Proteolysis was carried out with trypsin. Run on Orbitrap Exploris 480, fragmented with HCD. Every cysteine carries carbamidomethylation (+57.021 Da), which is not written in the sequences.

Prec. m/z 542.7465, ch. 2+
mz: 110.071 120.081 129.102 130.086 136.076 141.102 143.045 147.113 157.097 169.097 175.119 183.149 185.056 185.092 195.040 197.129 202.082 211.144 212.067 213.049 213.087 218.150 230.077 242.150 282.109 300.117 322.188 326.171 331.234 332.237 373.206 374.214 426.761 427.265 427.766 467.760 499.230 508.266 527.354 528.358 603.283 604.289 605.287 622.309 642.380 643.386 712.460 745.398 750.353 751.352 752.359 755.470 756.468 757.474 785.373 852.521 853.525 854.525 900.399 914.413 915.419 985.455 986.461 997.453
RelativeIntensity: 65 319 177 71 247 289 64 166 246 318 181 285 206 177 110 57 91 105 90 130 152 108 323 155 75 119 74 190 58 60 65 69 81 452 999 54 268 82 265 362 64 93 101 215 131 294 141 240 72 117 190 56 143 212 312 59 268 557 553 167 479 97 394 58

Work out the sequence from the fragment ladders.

With a charge of 2+, the precursor at m/z 542.7465 amounts to 1083.478 Da as a neutral molecule.

y series from the C-terminal end, starting value H2O + H+ (19.018):
y1 175.119: +156.101 = R
y2 322.188: +147.069 = F
y3 508.266: +186.078 = W
y4 622.309: +114.043 = N
y5 785.373: +163.064 = Y
y6 900.399: +115.026 = D
y7 997.453: +97.054 = P
Delta mass, final y ion to intact peptide (MH+): 87.03 = S

Stepping through the b ions from the N-terminus, beginning from a proton (1.007):
b2 185.092: +184.085 = perhaps P + S (order unknown)
b3 300.117: +115.025 = D

The matched sequence, SPDYNWFR, has a theoretical mass of 1083.477 Da.

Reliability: 0.99
Peak annotations: {"y1 +R": 175.119, "y2 +F": 322.188, "y3 +W": 508.266, "y4 +N": 622.309, "y5 +Y": 785.373, "y6 +D": 900.399, "y7 +P": 997.453, "y7^2": 499.230, "b2 +SP": 185.092, "b3 +D": 300.117, "y4-NH3": 605.287, "b3-H2O": 282.109, "a2": 157.097, "F immonium": 120.081, "Y immonium": 136.076}